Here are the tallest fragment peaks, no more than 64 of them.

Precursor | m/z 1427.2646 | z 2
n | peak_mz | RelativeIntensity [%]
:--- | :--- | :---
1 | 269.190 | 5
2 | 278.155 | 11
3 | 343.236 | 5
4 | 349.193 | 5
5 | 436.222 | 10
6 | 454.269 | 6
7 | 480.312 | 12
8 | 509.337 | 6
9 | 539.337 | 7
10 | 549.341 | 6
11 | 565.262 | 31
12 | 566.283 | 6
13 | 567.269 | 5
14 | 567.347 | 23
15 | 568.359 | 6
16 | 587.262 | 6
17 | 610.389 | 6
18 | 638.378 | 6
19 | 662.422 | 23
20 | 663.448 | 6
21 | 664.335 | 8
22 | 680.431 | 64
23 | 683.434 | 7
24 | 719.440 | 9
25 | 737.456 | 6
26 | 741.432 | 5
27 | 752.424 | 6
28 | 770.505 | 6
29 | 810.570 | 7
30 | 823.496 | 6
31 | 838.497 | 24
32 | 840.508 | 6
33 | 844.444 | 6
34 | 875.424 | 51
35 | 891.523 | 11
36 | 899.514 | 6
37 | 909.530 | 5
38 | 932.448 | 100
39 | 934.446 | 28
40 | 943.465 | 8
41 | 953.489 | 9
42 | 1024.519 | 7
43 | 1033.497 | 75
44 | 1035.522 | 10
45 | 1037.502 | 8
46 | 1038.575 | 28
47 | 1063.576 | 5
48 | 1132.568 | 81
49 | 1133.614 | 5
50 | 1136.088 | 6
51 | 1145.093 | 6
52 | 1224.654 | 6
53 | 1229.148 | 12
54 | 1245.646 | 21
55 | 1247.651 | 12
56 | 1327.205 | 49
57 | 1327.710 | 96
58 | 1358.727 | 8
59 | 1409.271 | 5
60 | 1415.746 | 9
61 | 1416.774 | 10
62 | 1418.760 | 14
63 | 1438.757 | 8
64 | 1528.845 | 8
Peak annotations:
932.448	y9
1327.710	y27(2+) M+1
1132.568	y11
1033.497	y10
680.431	b7
875.424	y8
1327.205	y27(2+)
565.262	y5
1038.575	b11
838.497	b9
567.347	b6
662.422	b7-H2O
1245.646	y12
1418.760	precursor-NH3(2+)
1229.148	y25(2+)
891.523	b10-H2O
278.155	y2
436.222	y4
719.440	b8-H2O
1415.746	y14
1438.757	b15
1528.845	y15
1358.727	y13
664.335	y6
454.269	b5
737.456	b8
1224.654	b13
549.341	b6-H2O
909.530	b10
349.193	y3
Sequence: TVPVGILGTAEDATLGLIVTGPNVESAMK - 99%
Modifications: none
Chemical formula: C125H213N31O42S
Precursor error: -2.1 ppm
Explained intensity: 77%
Cleavages seen: 23 of 28
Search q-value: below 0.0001
Precursor neutral mass: 2852.515 Da
Stretches of unproven order: T1-V2, P3-V4, D12-A13, P22-N23, M28-K29

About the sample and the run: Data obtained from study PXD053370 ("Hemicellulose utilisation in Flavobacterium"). The sample under study is from Flavobacterium sp. F52. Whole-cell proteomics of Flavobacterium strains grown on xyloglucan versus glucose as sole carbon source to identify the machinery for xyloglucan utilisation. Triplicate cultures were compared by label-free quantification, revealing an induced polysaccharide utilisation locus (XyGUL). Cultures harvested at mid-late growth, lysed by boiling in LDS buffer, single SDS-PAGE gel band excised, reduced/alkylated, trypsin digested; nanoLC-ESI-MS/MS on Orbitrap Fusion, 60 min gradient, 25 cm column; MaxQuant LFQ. Recorded for this sample: strain: DSM2064 (UW101); material: whole cells; medium: minimal A medium with xyloglucan. The digesting enzyme was trypsin. The instrument was Orbitrap Fusion.